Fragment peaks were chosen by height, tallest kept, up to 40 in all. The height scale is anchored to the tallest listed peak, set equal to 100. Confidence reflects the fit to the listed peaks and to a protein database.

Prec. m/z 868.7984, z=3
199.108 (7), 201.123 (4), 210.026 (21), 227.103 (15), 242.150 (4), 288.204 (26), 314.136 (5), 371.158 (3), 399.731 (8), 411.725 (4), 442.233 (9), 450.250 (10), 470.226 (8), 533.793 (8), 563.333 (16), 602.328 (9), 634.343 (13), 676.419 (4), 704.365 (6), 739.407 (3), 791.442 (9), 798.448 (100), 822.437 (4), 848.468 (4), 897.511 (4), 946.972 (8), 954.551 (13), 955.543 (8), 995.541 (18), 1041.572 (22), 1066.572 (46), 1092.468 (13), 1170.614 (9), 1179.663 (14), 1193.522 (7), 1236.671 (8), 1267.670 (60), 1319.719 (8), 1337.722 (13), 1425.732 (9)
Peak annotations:
  199.108 int TP
  227.103 int PE
  242.150 int QI
  288.204 y2
  314.136 int PES
  371.158 int PESG
  399.731 y7++
  450.250 b4
  470.226 int PESGV
  533.793 b10++
  563.333 b5
  602.328 y5
  634.343 y12++
  676.419 b6
  704.365 y14-H2O++
  791.442 b7
  798.448 y7
  848.468 b8
  897.511 y8
  954.551 y9
  995.541 b9
  1041.572 y10
  1066.572 b10
  1170.614 y11
  1179.663 b11
  1236.671 b12
  1267.670 y12
  1319.719 b13-H2O
  1337.722 b13
  1425.732 y14
First choice: AQIHILDGFAIGTPESGVPVQADIR
Reliability: confident, 99%
Next best: -
Modifications: none
Molecular formula: C116H186N32O36
Intensity explained: 85%
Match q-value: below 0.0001
Observed mass: 2603.373 Da

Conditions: Proteins were proteolysed with trypsin. Which instrument? Q Exactive.